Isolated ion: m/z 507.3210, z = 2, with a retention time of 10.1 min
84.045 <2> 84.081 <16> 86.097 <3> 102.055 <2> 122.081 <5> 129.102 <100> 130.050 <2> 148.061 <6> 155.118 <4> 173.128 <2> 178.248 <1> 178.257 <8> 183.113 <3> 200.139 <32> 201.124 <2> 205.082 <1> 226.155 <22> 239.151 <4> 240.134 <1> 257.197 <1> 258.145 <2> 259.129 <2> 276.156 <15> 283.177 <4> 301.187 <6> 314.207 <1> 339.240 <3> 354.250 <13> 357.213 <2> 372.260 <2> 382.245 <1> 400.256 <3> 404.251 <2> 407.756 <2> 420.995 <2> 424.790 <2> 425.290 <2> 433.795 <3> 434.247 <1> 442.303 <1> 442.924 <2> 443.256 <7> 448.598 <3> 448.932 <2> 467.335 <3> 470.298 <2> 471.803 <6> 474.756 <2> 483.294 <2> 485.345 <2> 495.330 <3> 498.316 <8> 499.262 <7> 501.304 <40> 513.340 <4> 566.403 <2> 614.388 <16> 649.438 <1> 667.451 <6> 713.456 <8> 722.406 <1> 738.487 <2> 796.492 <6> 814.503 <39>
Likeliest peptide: AKTVLPKKE
Assignment confidence: 0.99
Modified residues: none
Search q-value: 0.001
Source protein: Ribosome biogenesis protein SLX9 homolog (SLX9, Q9NSI2)
Measured neutral mass: 1012.627 Da
Order taken from the database: none
Fragment ions: 84.05 (Imm-E-H2O) | 84.08 (Imm-K-NH3) | 86.10 (Imm-L/I) | 102.06 (Imm-E) | 130.05 (y1-H2O+) | 148.06 (y1+) | 173.13 (TV-CO internal) | 183.11 (b2-NH3+) | 200.14 (b2+) | 201.12 (TV internal) | 226.16 (PK internal) | 257.20 (KK internal) | 258.15 (y2-H2O+) | 259.13 (y2-NH3+) | 276.16 (y2+) | 283.18 (b3-H2O+) | 301.19 (b3+) | 314.21 (TVL internal) | 339.24 (LPK internal) | 354.25 (PKK internal) | 372.26 (a4+) | 382.25 (b4-H2O+) | 400.26 (b4+) | 404.25 (y3+) | 407.76 (y7++) | 424.79 (b8-H2O++) | 433.80 (b8++) | 442.30 (KTVL internal) | 467.34 (LPKK internal) | 471.80 (y8++) | 483.29 (y4-H2O+) | 485.35 (a5+) | 495.33 (b5-H2O+) | 498.32 (p-H2O++) | 501.30 (y4+) | 513.34 (b5+) | 614.39 (y5+) | 713.46 (y6+) | 738.49 (b7+) | 796.49 (y7-H2O+) | 814.50 (y7+)

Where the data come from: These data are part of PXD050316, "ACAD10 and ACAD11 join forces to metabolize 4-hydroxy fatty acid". Material from Homo sapiens was analysed. Sample details: material: cell lysate affinity pull-down; extract: anti-HA pull-down. Protease for the digest: Glu-C. Instrument = Orbitrap Fusion Lumos; fragmentation = HCD.